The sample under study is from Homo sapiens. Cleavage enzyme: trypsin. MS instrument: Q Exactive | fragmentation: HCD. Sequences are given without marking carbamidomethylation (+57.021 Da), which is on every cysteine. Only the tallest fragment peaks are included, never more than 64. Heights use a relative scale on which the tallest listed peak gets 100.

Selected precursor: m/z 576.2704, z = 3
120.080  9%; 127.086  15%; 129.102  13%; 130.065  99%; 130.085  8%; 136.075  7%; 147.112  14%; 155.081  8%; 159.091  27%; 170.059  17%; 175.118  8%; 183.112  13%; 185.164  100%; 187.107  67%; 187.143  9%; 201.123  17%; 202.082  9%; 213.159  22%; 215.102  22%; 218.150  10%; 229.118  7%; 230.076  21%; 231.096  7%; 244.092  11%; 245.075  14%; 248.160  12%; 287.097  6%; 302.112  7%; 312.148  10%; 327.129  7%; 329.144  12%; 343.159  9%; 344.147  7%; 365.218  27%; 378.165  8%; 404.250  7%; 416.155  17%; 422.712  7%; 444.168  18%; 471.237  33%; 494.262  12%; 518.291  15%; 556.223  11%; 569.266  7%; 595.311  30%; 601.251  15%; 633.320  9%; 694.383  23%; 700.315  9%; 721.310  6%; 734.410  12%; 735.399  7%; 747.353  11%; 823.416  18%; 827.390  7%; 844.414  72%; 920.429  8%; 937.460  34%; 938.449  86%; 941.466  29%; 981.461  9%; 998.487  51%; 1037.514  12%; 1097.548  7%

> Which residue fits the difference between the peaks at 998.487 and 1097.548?
Gap 99.061: valine (V), residue mass 99.068.

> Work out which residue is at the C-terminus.
The residue is lysine (K).

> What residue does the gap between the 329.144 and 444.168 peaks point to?
The distance between the peaks is 115.024, which fits the residue mass of aspartate (D), 115.027.

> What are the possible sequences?
DVNDWVGPPNDNGVTK
Conf.: firm, 99%

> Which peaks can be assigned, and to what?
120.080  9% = unknown; 127.086  15% = unknown; 129.102  13% = y1-H2O; 130.065  99% = unknown; 130.085  8% = y1-NH3; 136.075  7% = unknown; 147.112  14% = y1; 155.081  8% = unknown; 159.091  27% = W immonium; 170.059  17% = unknown; 175.118  8% = unknown; 183.112  13% = unknown; 185.164  100% = unknown; 187.107  67% = a2; 187.143  9% = unknown; 201.123  17% = unknown; 202.082  9% = unknown; 213.159  22% = unknown; 215.102  22% = b2; 218.150  10% = unknown; 229.118  7% = unknown; 230.076  21% = unknown; 231.096  7% = unknown; 244.092  11% = unknown; 245.075  14% = unknown; 248.160  12% = y2; 287.097  6% = int DNG; 302.112  7% = unknown; 312.148  10% = unknown; 327.129  7% = int PND; 329.144  12% = b3; 343.159  9% = unknown; 344.147  7% = unknown; 365.218  27% = unknown; 378.165  8% = unknown; 404.250  7% = y4; 416.155  17% = int NDW; 422.712  7% = y8++; 444.168  18% = b4; 471.237  33% = y9++; 494.262  12% = unknown; 518.291  15% = y5; 556.223  11% = unknown; 569.266  7% = unknown; 595.311  30% = unknown; 601.251  15% = unknown; 633.320  9% = y6; 694.383  23% = unknown; 700.315  9% = unknown; 721.310  6% = unknown; 734.410  12% = unknown; 735.399  7% = unknown; 747.353  11% = unknown; 823.416  18% = unknown; 827.390  7% = y8-NH3; 844.414  72% = y8; 920.429  8% = unknown; 937.460  34% = unknown; 938.449  86% = unknown; 941.466  29% = y9; 981.461  9% = y10-NH3; 998.487  51% = y10; 1037.514  12% = unknown; 1097.548  7% = y11

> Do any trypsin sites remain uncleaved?
No site was missed.

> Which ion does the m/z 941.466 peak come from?
The ion observed at m/z 941.466 is y9. It represents the last 9 residues (PPNDNGVTK), charge 1+.

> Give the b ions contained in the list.
b2, b3 and b4.

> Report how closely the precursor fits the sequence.
The computed m/z is 576.2726; the error is therefore -3.7 ppm.